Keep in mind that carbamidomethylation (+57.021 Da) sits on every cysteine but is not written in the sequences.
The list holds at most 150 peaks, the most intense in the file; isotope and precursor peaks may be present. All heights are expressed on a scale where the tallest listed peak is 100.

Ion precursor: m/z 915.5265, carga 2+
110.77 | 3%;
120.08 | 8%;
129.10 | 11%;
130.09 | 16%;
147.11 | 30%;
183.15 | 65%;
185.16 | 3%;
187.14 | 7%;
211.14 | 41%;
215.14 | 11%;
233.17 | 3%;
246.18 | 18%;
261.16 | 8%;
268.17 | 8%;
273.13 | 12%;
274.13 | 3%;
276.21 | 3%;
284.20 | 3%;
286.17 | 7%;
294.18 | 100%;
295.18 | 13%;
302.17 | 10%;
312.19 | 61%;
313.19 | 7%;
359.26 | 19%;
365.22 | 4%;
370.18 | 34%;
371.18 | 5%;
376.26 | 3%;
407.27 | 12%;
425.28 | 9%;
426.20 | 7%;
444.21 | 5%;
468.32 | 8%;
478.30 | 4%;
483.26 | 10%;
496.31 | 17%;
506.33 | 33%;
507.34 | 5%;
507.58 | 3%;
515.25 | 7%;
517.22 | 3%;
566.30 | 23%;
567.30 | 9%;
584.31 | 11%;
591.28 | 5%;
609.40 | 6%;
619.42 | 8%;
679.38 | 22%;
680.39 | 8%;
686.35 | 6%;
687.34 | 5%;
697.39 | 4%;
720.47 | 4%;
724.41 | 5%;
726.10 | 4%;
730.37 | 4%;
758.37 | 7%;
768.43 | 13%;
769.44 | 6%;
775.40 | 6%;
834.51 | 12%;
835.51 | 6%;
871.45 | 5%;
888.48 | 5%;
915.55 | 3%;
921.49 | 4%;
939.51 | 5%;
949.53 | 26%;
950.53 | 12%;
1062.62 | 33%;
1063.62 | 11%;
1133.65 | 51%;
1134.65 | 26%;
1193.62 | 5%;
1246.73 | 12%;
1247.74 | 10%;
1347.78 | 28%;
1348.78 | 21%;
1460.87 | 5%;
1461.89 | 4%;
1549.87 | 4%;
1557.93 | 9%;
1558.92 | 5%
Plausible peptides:
* [Formyl]-MIPITLALDNTLFLVK: very likely, 85%
* none of these: long shot, 15%
Chemical formula: C86H144N18O23S
Precursor mass error: +0.7 ppm
Explained intensity: 86%
Precursor neutral mass: 1829.038 Da
Order not fixed by the main ion series: M1-I2
Peak assignments:
294.18 int PIT-H2O
183.15 int IP-CO
312.19 int PIT
1133.65 y_10
211.14 int IP
370.18 b_3
506.33 y_4
1062.62 y_9
147.11 y_1
1347.78 y_12
1134.65 y_10 13C
949.53 y_8
566.30 b_5-H2O
679.38 b_6-H2O
1348.78 y_12 13C
359.26 y_3
246.18 y_2
496.31 int PITLA
130.09 y_1-NH3
295.18 int PIT-H2O 13C
768.43 b_7
834.51 y_7
950.53 y_8 13C
1246.73 y_11
273.13 b_2
1063.62 y_9 13C
215.14 int IT
129.10 y_1-H2O
584.31 b_5
1247.74 y_11 13C
483.26 b_4
425.28 int IPIT
1557.93 y_14
680.39 b_6-H2O 13C
120.08 imm F
268.17 int TLA-H2O
261.16 int LF
619.42 y_5
286.17 int TLA
187.14 int IT-CO
313.19 int PIT 13C
609.40 int PITLAL
769.44 b_7 13C
835.51 y_7 13C
1193.62 b_11-H2O
371.18 b_3 13C
1558.92 y_14 13C
507.34 y_4 13C
1460.87 y_13
444.21 int LDNT
720.47 y_6
1461.89 y_13 13C
697.39 b_6

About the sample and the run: Source organism: Mus musculus. Conditions of this sample: genotype: wild type; material: kidney; extract: integral membrane fraction (carbonate-extracted); time: adult. The protease used was trypsin.